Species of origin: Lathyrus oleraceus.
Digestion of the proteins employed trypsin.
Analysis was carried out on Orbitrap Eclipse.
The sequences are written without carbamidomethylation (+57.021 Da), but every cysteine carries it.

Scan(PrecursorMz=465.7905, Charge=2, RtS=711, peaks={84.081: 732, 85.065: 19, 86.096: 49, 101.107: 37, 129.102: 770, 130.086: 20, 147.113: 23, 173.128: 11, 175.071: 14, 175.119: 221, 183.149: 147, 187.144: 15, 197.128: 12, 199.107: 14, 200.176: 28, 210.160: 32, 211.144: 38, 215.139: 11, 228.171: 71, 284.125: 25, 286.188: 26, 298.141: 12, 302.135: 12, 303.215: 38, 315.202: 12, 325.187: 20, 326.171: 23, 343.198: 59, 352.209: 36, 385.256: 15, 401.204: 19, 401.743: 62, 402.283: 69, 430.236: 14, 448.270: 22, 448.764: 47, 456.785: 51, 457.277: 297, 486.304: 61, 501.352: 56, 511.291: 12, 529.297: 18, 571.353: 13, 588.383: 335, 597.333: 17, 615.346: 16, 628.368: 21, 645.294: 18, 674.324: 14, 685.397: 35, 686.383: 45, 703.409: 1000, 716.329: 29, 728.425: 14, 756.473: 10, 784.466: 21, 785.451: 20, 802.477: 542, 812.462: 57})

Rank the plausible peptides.
* KVDSVVKR (0.99)

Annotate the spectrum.
y6 at 703.409 | imm K-NH3 at 84.081 | y7 at 802.477 | y5 at 588.383 | p-NH3²⁺ at 457.277 | y1 at 175.119 | b2 at 228.171 | y3 at 402.283 | y7²⁺ at 401.743 | b3 at 343.198 | y4 at 501.352 | p-H2O²⁺ at 456.785 | y6-NH3 at 686.383 | y2 at 303.215 | b2-NH3 at 211.144 | a1 at 101.107 | y6²⁺ at 352.209 | y6-H2O at 685.397 | b2-H2O at 210.160 | a2 at 200.176 | y2-NH3 at 286.188 | VDS-H2O internal at 284.125 | b3-NH3 at 326.171 | y7-H2O at 784.466 | b6 at 628.368 | b3-H2O at 325.187 | y7-NH3 at 785.451 | VDSV internal at 401.204 | b5 at 529.297 | y3-NH3 at 385.256 | y5-NH3 at 571.353 | b5-H2O at 511.291 | a3 at 315.202 | VDS internal at 302.135

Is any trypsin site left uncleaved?
The peptide has 2, after K1 and K7.